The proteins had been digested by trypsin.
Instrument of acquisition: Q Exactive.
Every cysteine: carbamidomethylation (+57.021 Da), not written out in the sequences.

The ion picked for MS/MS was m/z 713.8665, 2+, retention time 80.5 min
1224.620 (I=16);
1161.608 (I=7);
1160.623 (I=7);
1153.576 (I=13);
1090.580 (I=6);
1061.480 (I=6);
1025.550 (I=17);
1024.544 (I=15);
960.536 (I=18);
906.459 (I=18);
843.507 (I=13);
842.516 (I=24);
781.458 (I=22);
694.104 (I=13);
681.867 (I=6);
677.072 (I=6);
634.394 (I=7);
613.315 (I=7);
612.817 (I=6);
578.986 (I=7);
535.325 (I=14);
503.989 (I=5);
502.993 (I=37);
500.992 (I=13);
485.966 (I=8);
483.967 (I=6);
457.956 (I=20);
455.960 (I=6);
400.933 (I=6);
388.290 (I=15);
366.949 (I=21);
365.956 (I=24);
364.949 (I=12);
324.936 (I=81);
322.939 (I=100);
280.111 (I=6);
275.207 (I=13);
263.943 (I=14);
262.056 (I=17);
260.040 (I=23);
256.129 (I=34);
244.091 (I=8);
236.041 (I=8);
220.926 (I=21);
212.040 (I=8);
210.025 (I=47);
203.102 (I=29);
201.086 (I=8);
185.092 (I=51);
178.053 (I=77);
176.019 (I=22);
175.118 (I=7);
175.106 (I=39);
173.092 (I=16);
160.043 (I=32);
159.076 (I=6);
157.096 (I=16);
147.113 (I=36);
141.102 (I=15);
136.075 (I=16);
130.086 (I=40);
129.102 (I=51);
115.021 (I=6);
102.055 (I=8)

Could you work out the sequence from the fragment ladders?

The precursor ion at m/z 713.8665 carries charge 2+, so its neutral mass is 1425.718 Da.

y series, C-terminal residue first, counted from water plus a proton (19.018):
y1 147.113: +128.095 = K
y2 275.207: +128.094 = K
y3 388.290: +113.083 = L/I
y4 535.325: +147.035 = M(+15.99)
y5 634.394: +99.069 = V
y6 781.458: +147.064 = F
y8 1024.544: +243.086 = possibly D + Q, or E + N, or G + W
y9 1153.576: +129.032 = E
y10 1224.620: +71.044 = A
Whole peptide (MH+) minus the last y ion: 202.11 = a gap consistent with T + T

These singly charged ions give only part of the sequence: <gap 202.11>AE<gap 243.086>FVM(ox)LKK. Each L may be isoleucine.

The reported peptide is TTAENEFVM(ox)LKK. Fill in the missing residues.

Gap 202.11 -> TT (202.095)
Gap 243.086 -> NE (243.086)
Calculated mass 1425.717 Da; observed 1425.718 Da.

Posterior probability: 0.99
Ion assignments: y1 +K (147.113), y2 +K (275.207), y3 +L (388.290), y4 +M(ox) (535.325), y5 +V (634.394), y6 +F (781.458), y8 +NE (1024.544), y9 +E (1153.576), y10 +A (1224.620), y10^2 (612.817), b2 +TT (203.102), y1-H2O (129.102), y1-NH3 (130.086), y10-CH4SO (1160.623), b2-H2O (185.092), b3-H2O (256.129), a2 (175.106), precursor-CH4SO^2 (681.867), imm(E) (102.055), y10^2 isotope (613.315), y8 isotope (1025.550)